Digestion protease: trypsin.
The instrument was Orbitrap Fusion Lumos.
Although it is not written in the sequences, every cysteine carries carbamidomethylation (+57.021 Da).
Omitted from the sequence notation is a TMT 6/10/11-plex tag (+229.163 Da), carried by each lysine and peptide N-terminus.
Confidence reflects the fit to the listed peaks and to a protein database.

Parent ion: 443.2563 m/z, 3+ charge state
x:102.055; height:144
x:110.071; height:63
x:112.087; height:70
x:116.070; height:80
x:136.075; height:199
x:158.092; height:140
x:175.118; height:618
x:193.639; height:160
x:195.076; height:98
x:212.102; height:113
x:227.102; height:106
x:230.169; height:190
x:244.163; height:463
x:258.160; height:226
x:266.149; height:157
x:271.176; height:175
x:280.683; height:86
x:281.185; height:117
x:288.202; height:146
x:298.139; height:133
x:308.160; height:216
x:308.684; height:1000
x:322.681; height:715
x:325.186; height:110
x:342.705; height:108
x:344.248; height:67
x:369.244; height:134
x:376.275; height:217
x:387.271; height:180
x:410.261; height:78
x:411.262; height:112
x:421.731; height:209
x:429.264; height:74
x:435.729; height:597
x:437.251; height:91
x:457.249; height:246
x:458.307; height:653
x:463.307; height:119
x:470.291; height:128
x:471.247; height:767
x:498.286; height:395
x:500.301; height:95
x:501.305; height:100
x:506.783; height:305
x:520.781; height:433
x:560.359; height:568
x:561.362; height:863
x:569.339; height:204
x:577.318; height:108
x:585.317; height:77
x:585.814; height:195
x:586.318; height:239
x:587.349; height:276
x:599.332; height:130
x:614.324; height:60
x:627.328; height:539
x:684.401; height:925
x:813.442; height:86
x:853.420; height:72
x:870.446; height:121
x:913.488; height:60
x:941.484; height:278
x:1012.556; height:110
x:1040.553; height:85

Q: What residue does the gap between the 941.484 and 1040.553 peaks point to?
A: Gap: 99.069 | Match: valine (V) | Residue mass: 99.068

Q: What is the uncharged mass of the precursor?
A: 1326.747 Da, i.e. (m/z − 1.00728) × 3.

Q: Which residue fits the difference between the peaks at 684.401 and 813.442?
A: The difference is 129.041, which corresponds to glutamate (E), residue mass 129.043.

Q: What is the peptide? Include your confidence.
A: {"REEPEAVLR": "99%"}

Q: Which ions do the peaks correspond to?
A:
| m/z | ion |
|---|---|
| 684.401 | y6 |
| 471.247 | b6++ |
| 322.681 | b3++ |
| 458.307 | y4 |
| 175.118 | y1 |
| 435.729 | b5++ |
| 627.328 | b3-NH3 |
| 520.781 | b7++ |
| 498.286 | b2-NH3 |
| 941.484 | b6 |
| 587.349 | y5 |
| 258.160 | b2++ |
| 569.339 | y5-H2O |
| 230.169 | cleaved tag |
| 387.271 | y3 |
| 271.176 | y2-NH3 |
| 193.639 | b1++ |
| 288.202 | y2 |
| 102.055 | Imm-E |
| 158.092 | y1-NH3 |
| 298.139 | internal PEA |
| 870.446 | b5 |
| 1012.556 | a7 |
| 342.705 | y6++ |
| 577.318 | b8++ |
| 227.102 | internal EP |
| 437.251 | precursor-H2O+++ |
| 813.442 | y7 |
| 1040.553 | b7 |
| 853.420 | b5-NH3 |
| 112.087 | Imm-R-NH3 |
| 913.488 | a6 |

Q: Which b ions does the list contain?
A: b1, b2, b3, b5, b6, b7 and b8.

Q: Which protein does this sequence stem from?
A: Fatty acid synthase (FASN, A0ABI7YDG3), residues 2013 to 2021.

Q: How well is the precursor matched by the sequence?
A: By calculation the m/z is 443.2559, which means an error of +0.9 ppm.